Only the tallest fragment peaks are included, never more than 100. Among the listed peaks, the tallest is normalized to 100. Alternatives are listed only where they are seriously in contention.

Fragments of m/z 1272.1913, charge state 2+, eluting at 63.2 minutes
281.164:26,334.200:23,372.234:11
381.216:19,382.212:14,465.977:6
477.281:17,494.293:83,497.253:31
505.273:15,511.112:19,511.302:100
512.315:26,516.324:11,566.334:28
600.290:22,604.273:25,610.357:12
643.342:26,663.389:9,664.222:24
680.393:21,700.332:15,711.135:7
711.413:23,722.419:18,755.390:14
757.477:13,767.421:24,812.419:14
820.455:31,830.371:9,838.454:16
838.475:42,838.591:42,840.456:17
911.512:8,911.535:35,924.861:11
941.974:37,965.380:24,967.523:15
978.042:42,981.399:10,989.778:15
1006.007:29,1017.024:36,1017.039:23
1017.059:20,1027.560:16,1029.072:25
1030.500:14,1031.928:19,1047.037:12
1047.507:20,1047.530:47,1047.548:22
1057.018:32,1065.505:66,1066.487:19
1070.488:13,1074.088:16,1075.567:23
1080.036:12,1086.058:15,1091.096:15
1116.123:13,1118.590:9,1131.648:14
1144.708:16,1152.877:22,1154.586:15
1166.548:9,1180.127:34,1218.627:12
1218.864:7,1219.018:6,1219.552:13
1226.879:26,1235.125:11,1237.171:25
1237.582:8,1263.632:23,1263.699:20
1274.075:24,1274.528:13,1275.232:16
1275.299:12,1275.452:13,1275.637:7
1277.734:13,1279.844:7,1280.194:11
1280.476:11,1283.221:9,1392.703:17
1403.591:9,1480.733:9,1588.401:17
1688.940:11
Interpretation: PSLTLPASAPGPEEALTTVTVAPAPR [0.80]
Ion assignments: 381.216 (b4-18), 494.293 (b5-18), 511.302 (y5), 512.315 (b5), 610.357 (y6), 680.393 (b7), 711.413 (y7), 767.421 (b8), 820.455 (b9-18), 838.475 (b9), 911.535 (y9), 1180.127 (y24^2+), 1218.627 (b13), 1263.699 (precursor-17^2+)

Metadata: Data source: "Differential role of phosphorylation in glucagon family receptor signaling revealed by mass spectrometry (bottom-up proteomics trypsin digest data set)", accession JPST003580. This sample is of Homo sapiens origin. Digestion: trypsin.